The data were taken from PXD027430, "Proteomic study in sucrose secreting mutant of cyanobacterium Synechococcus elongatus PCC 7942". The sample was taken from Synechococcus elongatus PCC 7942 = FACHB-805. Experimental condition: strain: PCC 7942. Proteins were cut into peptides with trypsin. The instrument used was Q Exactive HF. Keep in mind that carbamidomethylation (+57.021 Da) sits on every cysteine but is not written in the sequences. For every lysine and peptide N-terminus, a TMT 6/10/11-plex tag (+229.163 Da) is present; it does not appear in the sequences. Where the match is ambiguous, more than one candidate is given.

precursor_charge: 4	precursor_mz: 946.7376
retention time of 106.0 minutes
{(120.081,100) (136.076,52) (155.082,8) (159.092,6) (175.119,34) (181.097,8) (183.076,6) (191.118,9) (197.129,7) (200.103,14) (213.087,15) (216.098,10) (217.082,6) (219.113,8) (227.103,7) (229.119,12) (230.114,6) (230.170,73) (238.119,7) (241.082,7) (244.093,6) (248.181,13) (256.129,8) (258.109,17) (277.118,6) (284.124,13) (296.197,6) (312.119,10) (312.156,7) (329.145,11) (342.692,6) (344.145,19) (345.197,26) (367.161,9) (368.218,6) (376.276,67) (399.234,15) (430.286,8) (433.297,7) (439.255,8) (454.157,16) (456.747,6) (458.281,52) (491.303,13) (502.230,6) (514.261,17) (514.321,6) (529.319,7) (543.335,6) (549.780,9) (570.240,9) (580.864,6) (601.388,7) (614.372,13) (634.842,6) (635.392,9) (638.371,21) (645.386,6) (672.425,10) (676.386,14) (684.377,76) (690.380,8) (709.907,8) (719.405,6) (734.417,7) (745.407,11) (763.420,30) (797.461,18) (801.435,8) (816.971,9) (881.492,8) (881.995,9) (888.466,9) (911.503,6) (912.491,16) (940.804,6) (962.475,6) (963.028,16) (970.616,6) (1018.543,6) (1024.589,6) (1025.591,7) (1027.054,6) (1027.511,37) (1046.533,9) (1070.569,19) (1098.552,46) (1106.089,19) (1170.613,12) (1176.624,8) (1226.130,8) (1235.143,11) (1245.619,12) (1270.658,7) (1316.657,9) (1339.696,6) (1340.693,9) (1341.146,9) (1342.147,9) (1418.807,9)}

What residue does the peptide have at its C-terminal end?
Arginine (R).

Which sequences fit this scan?
DLPELDDAFAQEASQYETIEELKTALTER, very high, 99%

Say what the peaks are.
y1 = 175.119 | y6 = 690.380 | y8^2 = 580.864 | y9^2 = 645.386 | y10 = 1418.807 | y10^2 = 709.907 | y12^2 = 816.971 | y13^2 = 881.492 | y14^2 = 963.028 | y15^2 = 1027.054 | y16^2 = 1070.569 | y17^2 = 1106.089 | y18^2 = 1170.613 | b1 = 345.197 | b2 = 458.281 | b4 = 684.377 | b5 = 797.461 | b6 = 912.491 | b7 = 1027.511 | b8 = 1098.552 | b9 = 1245.619 | b10 = 1316.657 | y15-17^2 = 1018.543 | y19-17^2 = 1226.130 | a2 = 430.286 | internal-AF-28 = 191.118 | internal-AQ = 200.103 | internal-SQ = 216.098 | internal-AF = 219.113 | internal-PE = 227.103 | internal-LD = 229.119 | internal-QE-28 = 230.114 | internal-QE = 258.109 | internal-AQE = 329.145 | internal-LDD = 344.145 | internal-PELDD = 570.240 | Imm-F = 120.081 | Imm-Y = 136.076 | whole tag = 230.170 | y13^2 M+1 = 881.995

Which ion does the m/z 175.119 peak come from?
What appears at m/z 175.119 is y1, namely the last residue (R), charge 1+.